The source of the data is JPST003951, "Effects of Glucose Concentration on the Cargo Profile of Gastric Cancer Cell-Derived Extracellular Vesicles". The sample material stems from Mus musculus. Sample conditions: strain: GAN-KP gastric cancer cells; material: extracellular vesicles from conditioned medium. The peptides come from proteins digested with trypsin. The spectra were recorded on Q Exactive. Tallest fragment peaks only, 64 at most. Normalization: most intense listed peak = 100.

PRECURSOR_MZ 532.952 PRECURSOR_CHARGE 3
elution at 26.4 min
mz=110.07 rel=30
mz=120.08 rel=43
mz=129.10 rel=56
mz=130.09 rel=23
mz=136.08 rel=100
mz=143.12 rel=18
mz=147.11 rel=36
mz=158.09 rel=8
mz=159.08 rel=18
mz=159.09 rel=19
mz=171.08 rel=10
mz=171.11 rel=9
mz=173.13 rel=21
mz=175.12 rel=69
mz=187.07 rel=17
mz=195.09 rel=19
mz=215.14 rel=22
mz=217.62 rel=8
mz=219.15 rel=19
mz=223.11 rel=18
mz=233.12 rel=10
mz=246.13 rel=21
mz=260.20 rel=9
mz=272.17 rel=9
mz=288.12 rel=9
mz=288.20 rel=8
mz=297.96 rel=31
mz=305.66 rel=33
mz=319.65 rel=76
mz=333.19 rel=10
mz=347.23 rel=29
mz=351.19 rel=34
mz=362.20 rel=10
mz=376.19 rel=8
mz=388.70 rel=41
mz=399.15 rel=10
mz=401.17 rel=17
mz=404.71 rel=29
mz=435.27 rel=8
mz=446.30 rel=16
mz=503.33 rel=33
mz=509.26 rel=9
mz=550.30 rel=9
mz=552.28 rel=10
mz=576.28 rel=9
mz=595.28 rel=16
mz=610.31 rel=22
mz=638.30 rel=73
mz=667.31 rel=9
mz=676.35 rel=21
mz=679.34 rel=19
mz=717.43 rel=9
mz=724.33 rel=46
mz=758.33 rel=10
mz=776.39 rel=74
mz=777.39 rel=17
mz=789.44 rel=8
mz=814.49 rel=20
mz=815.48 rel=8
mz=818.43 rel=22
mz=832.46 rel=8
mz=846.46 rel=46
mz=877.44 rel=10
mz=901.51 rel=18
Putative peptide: RGHTGEIGLDDVSLK
P(correct): 0.99
Molecular formula: C67H113N21O24 | Monoisotopic mass: 1595.8267 Da | Matched intensity: 41% | Backbone bonds with an ion: 10 of 14 | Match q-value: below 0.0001 | From protein: Nephronectin (Npnt, Q91V88) | Position in protein: 543-557 | Taxon: Mus musculus | Order not shown by the fragments: R1-H3, T4-G5
Peak annotations: 147.11 (y1), 260.20 (y2), 347.23 (y3), 446.30 (y4), 676.35 (y6), 789.44 (y7), 846.46 (y8), 351.19 (b3), 509.26 (b5), 638.30 (b6), 319.65 (b6 2+), 376.19 (b7 2+), 404.71 (b8 2+), 576.28 (b11 2+), 129.10 (y1-H2O), 130.09 (y1-NH3), 215.14 (y4-NH3 2+), 217.62 (b4-H2O 2+), 246.13 (b5-H2O 2+), 610.31 (a6), 288.12 (internal TGE), 401.17 (internal GLDD), 110.07 (imm H)